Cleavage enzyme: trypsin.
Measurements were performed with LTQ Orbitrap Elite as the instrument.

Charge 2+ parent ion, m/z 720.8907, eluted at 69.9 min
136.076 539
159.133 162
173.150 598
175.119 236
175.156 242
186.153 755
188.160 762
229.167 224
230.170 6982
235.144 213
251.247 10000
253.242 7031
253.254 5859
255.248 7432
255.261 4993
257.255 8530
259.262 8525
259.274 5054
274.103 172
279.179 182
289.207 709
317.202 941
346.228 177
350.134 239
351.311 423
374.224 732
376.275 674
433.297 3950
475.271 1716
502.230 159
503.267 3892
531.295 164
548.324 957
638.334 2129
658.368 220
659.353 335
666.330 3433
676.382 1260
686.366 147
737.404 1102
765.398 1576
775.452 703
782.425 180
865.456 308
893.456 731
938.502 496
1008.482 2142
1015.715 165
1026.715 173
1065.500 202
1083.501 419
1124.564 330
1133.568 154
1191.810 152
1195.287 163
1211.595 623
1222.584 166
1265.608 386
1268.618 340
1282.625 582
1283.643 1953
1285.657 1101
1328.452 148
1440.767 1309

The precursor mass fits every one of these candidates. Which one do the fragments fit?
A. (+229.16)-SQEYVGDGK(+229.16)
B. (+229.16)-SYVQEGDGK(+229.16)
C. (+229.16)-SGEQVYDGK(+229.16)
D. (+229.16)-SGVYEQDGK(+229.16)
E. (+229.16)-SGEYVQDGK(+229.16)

(+229.16)-SGEYVQDGK(+229.16), choice E.

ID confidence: 0.99
Peak annotations: y1 = 376.275, y2 = 433.297, y3 = 548.324, y4 = 676.382, y5 = 775.452, b1 = 317.202, b2 = 374.224, b3 = 503.267, b4 = 666.330, b5 = 765.398, b6 = 893.456, b7 = 1008.482, b8 = 1065.500, y3-NH3 = 531.295, y4-H2O = 658.368, y4-NH3 = 659.353, a1 = 289.207, a2 = 346.228, a3 = 475.271, a4 = 638.334, a5 = 737.404, a6 = 865.456, precursor = 1440.767, int. GEY = 350.134, immonium Y = 136.076, intact tag = 230.170